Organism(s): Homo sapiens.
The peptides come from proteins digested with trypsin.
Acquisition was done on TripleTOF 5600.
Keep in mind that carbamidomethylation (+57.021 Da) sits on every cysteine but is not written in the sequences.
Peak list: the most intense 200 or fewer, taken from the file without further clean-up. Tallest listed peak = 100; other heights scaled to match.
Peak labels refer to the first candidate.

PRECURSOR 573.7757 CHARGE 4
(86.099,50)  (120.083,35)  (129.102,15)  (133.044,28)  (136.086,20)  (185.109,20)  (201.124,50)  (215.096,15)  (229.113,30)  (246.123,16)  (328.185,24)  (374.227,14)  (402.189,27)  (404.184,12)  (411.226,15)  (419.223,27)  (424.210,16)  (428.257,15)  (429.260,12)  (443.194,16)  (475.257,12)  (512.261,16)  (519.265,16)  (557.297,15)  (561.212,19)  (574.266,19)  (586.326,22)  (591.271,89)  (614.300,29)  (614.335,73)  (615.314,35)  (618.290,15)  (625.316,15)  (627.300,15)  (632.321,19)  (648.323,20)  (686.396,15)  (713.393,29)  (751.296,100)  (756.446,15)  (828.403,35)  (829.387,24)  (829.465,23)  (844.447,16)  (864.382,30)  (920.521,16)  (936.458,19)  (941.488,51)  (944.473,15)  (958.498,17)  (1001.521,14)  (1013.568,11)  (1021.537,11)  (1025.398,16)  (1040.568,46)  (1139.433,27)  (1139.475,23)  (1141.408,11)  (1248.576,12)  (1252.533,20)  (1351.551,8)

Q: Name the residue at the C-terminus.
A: Lysine, K.

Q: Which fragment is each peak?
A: 419.223 is y(4), 591.271 is y(6), 751.296 is y(7), 864.382 is y(8), 1139.433 is y(10), 1252.533 is y(11), 428.257 is b(4), 557.297 is b(5), 614.335 is b(6), 713.393 is b(7), 828.403 is b(8), 941.488 is b(9), 1040.568 is b(10), 129.102 is y(1)-H2O, 402.189 is y(4)-NH3, 561.212 is y(10)-H2O^2, 411.226 is b(4)-NH3, 586.326 is a(6), 201.124 is int IS, 328.185 is int VDI, 86.099 is L/I immonium, 133.044 is C(cam) immonium

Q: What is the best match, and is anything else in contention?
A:
  RISAEGVDIVLDCLCGDNTGK [firm, 99%]

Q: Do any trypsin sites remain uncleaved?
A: The chain stayed uncut after R1, which makes 1.

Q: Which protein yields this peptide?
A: Synaptic vesicle membrane protein VAT-1 homolog-like (VAT1L, Q9HCJ6), residues 241 to 261.

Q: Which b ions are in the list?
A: b4, b5, b6, b7, b8, b9 and b10.

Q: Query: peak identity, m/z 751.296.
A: The ion observed at m/z 751.296 is y(7). It represents the last 7 residues (CGDNTGK), charge 1+.